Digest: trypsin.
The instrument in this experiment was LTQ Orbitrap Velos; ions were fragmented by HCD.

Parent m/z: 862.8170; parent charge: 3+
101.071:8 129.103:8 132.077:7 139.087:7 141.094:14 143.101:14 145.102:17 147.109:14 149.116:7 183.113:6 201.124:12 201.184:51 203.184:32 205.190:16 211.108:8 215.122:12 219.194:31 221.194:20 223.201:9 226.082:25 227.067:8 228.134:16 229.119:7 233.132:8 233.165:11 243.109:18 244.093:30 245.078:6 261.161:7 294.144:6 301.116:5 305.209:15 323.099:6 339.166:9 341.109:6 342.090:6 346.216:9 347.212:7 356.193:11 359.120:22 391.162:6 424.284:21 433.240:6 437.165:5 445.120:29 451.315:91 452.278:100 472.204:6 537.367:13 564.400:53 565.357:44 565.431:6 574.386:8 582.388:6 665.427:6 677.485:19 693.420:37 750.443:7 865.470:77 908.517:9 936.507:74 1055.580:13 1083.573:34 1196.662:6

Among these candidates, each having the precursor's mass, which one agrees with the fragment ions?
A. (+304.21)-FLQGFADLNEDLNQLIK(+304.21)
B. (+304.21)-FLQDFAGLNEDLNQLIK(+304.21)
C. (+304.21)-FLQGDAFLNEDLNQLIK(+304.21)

The answer is (+304.21)-FLQGDAFLNEDLNQLIK(+304.21), option C.

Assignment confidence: 0.99
Annotation: y1 +K(+304.21) at 451.32; y2 +I at 564.40; y3 +L at 677.49; b1 +(+304.21)-F at 452.28; b2 +L at 565.36; b3 +Q at 693.42; b4 +G at 750.44; b5 +D at 865.47; b6 +A at 936.51; b7 +F at 1083.57; b8 +L at 1196.66; a1 at 424.28; a2 at 537.37; a3 at 665.43; a6 at 908.52; a7 at 1055.58; DL-CO internal at 201.12; NE-H2O internal at 226.08; ED-H2O internal at 227.07; LN internal at 228.13; DL internal at 229.12; FL-CO internal at 233.17; NQ internal at 243.11; NE internal at 244.09; ED internal at 245.08; FL internal at 261.16; QGD internal at 301.12; NED-H2O internal at 341.11; LNQ internal at 356.19; NED internal at 359.12; GDAF internal at 391.16; LNED internal at 472.20; immonium Q at 101.07; intact tag at 305.21